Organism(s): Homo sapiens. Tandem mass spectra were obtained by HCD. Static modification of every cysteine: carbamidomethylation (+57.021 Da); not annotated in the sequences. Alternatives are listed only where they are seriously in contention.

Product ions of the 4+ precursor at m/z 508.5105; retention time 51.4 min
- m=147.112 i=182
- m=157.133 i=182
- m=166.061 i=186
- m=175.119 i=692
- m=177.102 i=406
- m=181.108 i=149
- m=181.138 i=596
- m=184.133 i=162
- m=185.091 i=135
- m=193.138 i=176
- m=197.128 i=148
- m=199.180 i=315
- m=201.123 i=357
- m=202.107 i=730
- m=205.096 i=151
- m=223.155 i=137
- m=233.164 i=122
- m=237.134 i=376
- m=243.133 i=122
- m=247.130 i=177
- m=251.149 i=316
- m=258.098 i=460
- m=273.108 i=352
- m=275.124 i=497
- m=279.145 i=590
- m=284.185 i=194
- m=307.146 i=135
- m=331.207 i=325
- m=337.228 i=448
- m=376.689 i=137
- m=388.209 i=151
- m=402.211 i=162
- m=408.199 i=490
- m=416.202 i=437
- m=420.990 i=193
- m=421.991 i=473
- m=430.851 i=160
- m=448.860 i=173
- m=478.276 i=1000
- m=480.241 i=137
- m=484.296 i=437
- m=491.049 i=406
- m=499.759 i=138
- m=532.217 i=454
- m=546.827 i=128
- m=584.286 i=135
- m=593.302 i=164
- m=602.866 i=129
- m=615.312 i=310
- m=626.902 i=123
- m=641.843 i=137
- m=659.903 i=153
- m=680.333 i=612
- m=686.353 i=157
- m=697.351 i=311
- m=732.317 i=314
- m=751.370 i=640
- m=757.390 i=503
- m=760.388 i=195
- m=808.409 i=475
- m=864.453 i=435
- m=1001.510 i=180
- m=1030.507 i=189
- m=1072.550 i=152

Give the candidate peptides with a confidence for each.
1. (+42.01)-VHHPPSYVAHLASDFGVR (firm, 99%)

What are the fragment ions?
175.119: y1 +R; 331.207: y3 +GV; 478.276: y4 +F; 593.302: y5 +D; 680.333: y6 +S; 751.370: y7 +A; 864.453: y8 +L; 1001.510: y9 +H; 1072.550: y10 +A; 808.409: y15++; 279.145: b2 +(+42.01)-VH; 416.202: b3 +H; 480.241: b8++; 1030.507: b9 +A; 584.286: b10++ +H; 251.149: a2; 388.209: a3; 615.312: int PPSYVA

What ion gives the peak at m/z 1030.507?
At m/z 1030.507: b9, corresponding to the first 9 residues (VHHPPSYVA), charge 1+.

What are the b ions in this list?
b2, b3, b8, b9 and b10.

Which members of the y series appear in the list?
y1, y3, y4, y5, y6, y7, y8, y9, y10 and y15.

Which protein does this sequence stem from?
Plasminogen activator inhibitor 1 (SERPINE1, P05121), residues 24 to 41.